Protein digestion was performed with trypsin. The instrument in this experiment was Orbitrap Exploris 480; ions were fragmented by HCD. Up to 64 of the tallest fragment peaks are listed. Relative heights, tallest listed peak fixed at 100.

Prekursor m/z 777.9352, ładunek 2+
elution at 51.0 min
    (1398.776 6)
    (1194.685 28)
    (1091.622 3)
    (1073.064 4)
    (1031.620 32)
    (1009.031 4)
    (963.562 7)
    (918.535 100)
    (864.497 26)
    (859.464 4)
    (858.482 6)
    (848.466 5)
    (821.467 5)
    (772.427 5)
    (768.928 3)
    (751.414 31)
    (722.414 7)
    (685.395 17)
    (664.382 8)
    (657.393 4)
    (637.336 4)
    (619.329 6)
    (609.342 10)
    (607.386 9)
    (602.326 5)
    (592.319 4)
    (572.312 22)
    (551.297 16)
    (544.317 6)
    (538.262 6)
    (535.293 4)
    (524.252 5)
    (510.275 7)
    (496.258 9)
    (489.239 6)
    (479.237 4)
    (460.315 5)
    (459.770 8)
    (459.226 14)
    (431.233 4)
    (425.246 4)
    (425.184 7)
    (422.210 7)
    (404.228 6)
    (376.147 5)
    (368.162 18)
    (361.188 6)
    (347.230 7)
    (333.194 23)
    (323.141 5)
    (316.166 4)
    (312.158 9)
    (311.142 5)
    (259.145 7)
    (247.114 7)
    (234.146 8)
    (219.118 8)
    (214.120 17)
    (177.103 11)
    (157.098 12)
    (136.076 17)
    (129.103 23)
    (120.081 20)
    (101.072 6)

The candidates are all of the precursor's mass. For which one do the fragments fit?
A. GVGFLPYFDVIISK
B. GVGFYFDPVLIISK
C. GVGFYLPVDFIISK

C, GVGFYLPVDFIISK.

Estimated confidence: very strong, 99%
Identified fragments:
| m/z | ion |
|---|---|
| 120.08 | immonium F |
| 129.10 | a2 |
| 136.08 | immonium Y |
| 157.10 | b2 |
| 214.12 | b3 |
| 234.15 | y2 |
| 311.14 | FY internal |
| 312.16 | PVD internal |
| 333.19 | a4 |
| 347.23 | y3 |
| 361.19 | b4 |
| 368.16 | GFY internal |
| 459.23 | PVDF internal |
| 459.77 | y8++ |
| 460.32 | y4 |
| 496.26 | a5 |
| 524.25 | b5 |
| 572.31 | PVDFI internal |
| 607.39 | y5 |
| 609.34 | a6 |
| 619.33 | b6-H2O |
| 637.34 | b6 |
| 685.40 | PVDFII internal |
| 722.41 | y6 |
| 768.93 | precursor-H2O++ |
| 918.54 | y8 |
| 1031.62 | y9 |
| 1194.69 | y10 |
| 1398.78 | y12 |
Probable second peptide in the scan: M[+15.9949]VELLKQPQYKPMNVAEQVISLFAGTR, 4+, precursor 777.42. Ions: b2 247.11, y4 404.23, b4 489.24, y5 551.30, b5 602.33, y6 664.38, y7 751.41, b7 858.48, y8 864.50, y9 963.56, y10 1091.62